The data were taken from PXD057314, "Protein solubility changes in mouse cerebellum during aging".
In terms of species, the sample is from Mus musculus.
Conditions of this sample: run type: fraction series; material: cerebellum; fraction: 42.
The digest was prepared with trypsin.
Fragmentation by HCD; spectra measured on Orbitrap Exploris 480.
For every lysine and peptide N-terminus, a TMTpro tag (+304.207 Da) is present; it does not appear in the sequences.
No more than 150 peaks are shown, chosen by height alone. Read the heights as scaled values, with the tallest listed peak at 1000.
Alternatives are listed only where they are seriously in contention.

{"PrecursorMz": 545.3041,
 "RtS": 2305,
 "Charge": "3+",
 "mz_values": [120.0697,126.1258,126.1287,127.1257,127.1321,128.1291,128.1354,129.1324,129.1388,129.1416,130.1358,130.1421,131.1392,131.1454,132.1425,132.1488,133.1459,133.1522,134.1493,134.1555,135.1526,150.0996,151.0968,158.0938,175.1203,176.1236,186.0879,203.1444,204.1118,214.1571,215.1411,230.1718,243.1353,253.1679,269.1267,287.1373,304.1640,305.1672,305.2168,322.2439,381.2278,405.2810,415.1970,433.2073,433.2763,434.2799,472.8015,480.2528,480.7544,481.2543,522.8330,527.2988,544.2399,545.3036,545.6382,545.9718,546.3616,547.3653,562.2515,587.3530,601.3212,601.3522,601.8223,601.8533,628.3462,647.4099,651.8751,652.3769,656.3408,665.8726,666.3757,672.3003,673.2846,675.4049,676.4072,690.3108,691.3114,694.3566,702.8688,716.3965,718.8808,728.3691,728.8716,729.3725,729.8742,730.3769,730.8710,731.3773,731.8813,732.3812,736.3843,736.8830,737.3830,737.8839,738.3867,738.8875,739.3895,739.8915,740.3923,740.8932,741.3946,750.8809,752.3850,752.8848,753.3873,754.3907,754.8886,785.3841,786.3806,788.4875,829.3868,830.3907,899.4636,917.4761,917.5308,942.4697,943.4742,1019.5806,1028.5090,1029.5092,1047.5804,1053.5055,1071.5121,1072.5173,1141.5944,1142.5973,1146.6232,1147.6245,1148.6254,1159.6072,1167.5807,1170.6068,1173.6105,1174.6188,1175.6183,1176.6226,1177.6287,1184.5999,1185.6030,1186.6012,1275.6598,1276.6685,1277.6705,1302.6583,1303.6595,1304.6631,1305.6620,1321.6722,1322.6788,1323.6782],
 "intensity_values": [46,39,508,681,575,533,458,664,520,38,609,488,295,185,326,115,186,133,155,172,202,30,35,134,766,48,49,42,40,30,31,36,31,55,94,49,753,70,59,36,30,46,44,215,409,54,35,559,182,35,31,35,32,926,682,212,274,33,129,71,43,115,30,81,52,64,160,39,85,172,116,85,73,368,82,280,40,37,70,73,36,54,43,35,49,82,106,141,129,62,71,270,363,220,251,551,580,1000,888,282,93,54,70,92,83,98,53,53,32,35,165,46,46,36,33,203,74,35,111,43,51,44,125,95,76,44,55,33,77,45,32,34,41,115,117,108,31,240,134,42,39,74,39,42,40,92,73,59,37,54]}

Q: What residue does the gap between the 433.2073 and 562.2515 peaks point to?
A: The gap is 129.0442, which matches glutamate (E), residue mass 129.0426.

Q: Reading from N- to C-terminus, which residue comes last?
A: R, that is, arginine.

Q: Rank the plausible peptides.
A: QLELRQEEER (99%)

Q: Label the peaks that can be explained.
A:
| m/z | ion |
|---|---|
| 126.1258 | reporter ion |
| 126.1287 | reporter ion |
| 127.1257 | reporter ion |
| 127.1321 | reporter ion |
| 128.1291 | reporter ion |
| 128.1354 | reporter ion |
| 129.1324 | reporter ion |
| 129.1388 | reporter ion |
| 129.1416 | reporter ion |
| 130.1358 | reporter ion |
| 130.1421 | reporter ion |
| 131.1392 | reporter ion |
| 131.1454 | reporter ion |
| 132.1425 | reporter ion |
| 132.1488 | reporter ion |
| 133.1459 | reporter ion |
| 133.1522 | reporter ion |
| 134.1493 | reporter ion |
| 134.1555 | reporter ion |
| 135.1526 | reporter ion |
| 158.0938 | y1-NH3 |
| 175.1203 | y1 |
| 176.1236 | y1 isotope |
| 215.1411 | internal LE-CO |
| 243.1353 | internal LE |
| 287.1373 | y2-NH3 |
| 304.1640 | y2 |
| 305.1672 | y2 isotope |
| 305.2168 | tag ion |
| 405.2810 | a1 |
| 415.1970 | y3-H2O |
| 433.2073 | y3 |
| 433.2763 | b1 |
| 434.2799 | b1 isotope |
| 472.8015 | b5 2+ |
| 480.2528 | y7 2+ |
| 480.7544 | y7 2+ isotope |
| 481.2543 | y7 2+ 2nd isotope |
| 527.2988 | internal ELRQ |
| 544.2399 | y4-H2O |
| 545.3036 | prec 3+ |
| 545.6382 | prec 3+ isotope |
| 545.9718 | prec 3+ 2nd isotope |
| 562.2515 | y4 |
| 601.3212 | y9 2+ |
| 601.3522 | b7 2+ |
| 601.8223 | y9 2+ isotope |
| 601.8533 | b7 2+ isotope |
| 647.4099 | a3 |
| 665.8726 | b8 2+ |
| 666.3757 | b8 2+ isotope |
| 672.3003 | y5-H2O |
| 673.2846 | y5-NH3 |
| 675.4049 | b3 |
| 676.4072 | b3 isotope |
| 690.3108 | y5 |
| 691.3114 | y5 isotope |
| 788.4875 | b4 |
| 829.3868 | y6-NH3 |
| 830.3907 | y6-NH3 isotope |
| 942.4697 | y7-NH3 |
| 943.4742 | y7-NH3 isotope |
| 1071.5121 | y8-NH3 |
| 1072.5173 | y8-NH3 isotope |
| 1184.5999 | y9-NH3 |
| 1185.6030 | y9-NH3 isotope |
| 1186.6012 | y9-NH3 2nd isotope |